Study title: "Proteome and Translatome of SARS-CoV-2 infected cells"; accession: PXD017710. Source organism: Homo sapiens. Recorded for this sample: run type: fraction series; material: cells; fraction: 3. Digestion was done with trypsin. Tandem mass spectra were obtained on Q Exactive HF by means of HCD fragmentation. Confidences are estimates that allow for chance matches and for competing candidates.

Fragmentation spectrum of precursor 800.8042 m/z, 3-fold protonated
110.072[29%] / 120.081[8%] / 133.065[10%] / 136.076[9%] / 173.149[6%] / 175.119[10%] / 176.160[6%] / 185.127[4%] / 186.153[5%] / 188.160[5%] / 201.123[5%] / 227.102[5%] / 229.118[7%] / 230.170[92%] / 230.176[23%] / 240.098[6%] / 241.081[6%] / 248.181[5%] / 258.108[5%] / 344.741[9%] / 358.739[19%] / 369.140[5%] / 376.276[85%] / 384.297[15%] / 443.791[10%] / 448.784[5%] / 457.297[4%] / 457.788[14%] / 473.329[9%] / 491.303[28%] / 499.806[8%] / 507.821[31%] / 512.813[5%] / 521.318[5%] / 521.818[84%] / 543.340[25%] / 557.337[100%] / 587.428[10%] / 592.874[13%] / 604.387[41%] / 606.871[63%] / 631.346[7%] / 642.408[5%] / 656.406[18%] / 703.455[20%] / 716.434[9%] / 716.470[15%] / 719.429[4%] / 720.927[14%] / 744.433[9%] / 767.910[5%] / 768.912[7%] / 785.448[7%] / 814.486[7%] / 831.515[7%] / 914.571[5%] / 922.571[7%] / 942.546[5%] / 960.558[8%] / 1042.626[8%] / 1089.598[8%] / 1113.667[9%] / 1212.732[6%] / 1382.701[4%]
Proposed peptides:
* (tmt)-K(tmt)EPTQAVVEEQVLDK(tmt) (near certain)
Chemical formula: C98[13C]12H185N22[15N]3O33 | Monoisotopic mass: 2399.3880 Da | Precursor mass error: +1.1 ppm | Intensity explained: 69% | From protein: Band 4.1-like protein 2 (EPB41L2, O43491)
Annotated peaks:
110.072[29%] <unassigned> / 120.081[8%] <unassigned> / 133.065[10%] <unassigned> / 136.076[9%] <unassigned> / 173.149[6%] <unassigned> / 175.119[10%] <unassigned> / 176.160[6%] <unassigned> / 185.127[4%] <unassigned> / 186.153[5%] <unassigned> / 188.160[5%] <unassigned> / 201.123[5%] <int(VE-CO)> / 227.102[5%] <int(EP)> / 229.118[7%] <int(VE)> / 230.170[92%] <cleaved tag> / 230.176[23%] <unassigned> / 240.098[6%] <int(EQ-H2O)> / 241.081[6%] <unassigned> / 248.181[5%] <unassigned> / 258.108[5%] <int(EQ)> / 344.741[9%] <unassigned> / 358.739[19%] <b2 2+> / 369.140[5%] <unassigned> / 376.276[85%] <y1> / 384.297[15%] <unassigned> / 443.791[10%] <unassigned> / 448.784[5%] <b4-H2O 2+> / 457.297[4%] <unassigned> / 457.788[14%] <b4 2+> / 473.329[9%] <unassigned> / 491.303[28%] <y2> / 499.806[8%] <unassigned> / 507.821[31%] <unassigned> / 512.813[5%] <b5-H2O 2+> / 521.318[5%] <unassigned> / 521.818[84%] <b5 2+> / 543.340[25%] <unassigned> / 557.337[100%] <b6 2+> / 587.428[10%] <b1> / 592.874[13%] <unassigned> / 604.387[41%] <y3> / 606.871[63%] <b7 2+> / 631.346[7%] <unassigned> / 642.408[5%] <unassigned> / 656.406[18%] <b8 2+> / 703.455[20%] <y4> / 716.434[9%] <unassigned> / 716.470[15%] <b2> / 719.429[4%] <unassigned> / 720.927[14%] <b9 2+> / 744.433[9%] <unassigned> / 767.910[5%] <unassigned> / 768.912[7%] <unassigned> / 785.448[7%] <b10 2+> / 814.486[7%] <y5-NH3> / 831.515[7%] <y5> / 914.571[5%] <b4> / 922.571[7%] <unassigned> / 942.546[5%] <y6-H2O> / 960.558[8%] <y6> / 1042.626[8%] <b5> / 1089.598[8%] <y7> / 1113.667[9%] <b6> / 1212.732[6%] <b7> / 1382.701[4%] <unassigned>